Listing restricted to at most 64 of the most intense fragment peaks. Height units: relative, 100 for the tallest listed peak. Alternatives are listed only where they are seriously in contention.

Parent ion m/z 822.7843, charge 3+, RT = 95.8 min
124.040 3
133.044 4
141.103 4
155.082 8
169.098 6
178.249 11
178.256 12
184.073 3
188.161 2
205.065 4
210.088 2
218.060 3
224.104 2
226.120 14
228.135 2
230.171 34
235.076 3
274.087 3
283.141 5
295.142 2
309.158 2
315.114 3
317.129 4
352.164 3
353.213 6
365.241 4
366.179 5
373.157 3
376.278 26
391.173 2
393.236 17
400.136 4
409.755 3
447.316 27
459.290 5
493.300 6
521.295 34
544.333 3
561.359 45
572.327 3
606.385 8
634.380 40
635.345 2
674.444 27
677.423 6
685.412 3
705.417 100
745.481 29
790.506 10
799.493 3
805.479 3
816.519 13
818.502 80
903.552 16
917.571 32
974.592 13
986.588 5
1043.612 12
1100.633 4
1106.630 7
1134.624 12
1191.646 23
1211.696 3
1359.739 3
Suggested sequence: (tmt)-YQLAIVGC(cam)GPAGM(ox)SAALNAK(tmt) (confident, 99%)
Elemental formula: C102[13C]8H182N26[15N]2O31S2; Monoisotopic mass: 2465.3176 Da; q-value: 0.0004; From protein: Thioredoxin-disulfide reductase (Dhaf_2475, B8FU89); Neutral mass: 2465.331 Da; Residues the ladder does not order: P10-A11, G12-M13
Fragment ions:
133.044: C(cam) immonium
141.103: int(PA-CO)
155.082: int(GP)
169.098: int(PA)
205.065: int(GM(ox))
218.060: int(GC(cam))
226.120: int(GPA)
228.135: int(LN)
230.171: tag ion
235.076: int(M(ox)S)
283.141: int(GPAG)
315.114: int(C(cam)GP)
317.129: int(VGC(cam))
365.241: a1
373.157: int(PAGM(ox))
376.278: y1
393.236: b1
447.316: y2
493.300: a2
521.295: b2
544.333: y3-NH3
561.359: y3
606.385: a3
634.380: b3
674.444: y4
677.423: a4
705.417: b4
745.481: y5
790.506: a5
799.493: y6-NH3
816.519: y6
818.502: b5
903.552: y7
917.571: b6
974.592: b7
986.588: y8-CH4SO
1043.612: y9-CH4SO
1106.630: a8
1134.624: b8
1191.646: b9
1211.696: y11-CH4SO
1359.739: b11

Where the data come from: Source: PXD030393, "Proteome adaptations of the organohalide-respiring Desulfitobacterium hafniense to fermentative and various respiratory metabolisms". The sample is from Desulfitobacterium hafniense DCB-2. Sample conditions: strain: DCB-2; material: cells; extract: OFF-Gel peptide fraction; fraction: 12. The proteins had been digested by trypsin. Recorded with HCD fragmentation (instrument: Orbitrap Fusion Lumos).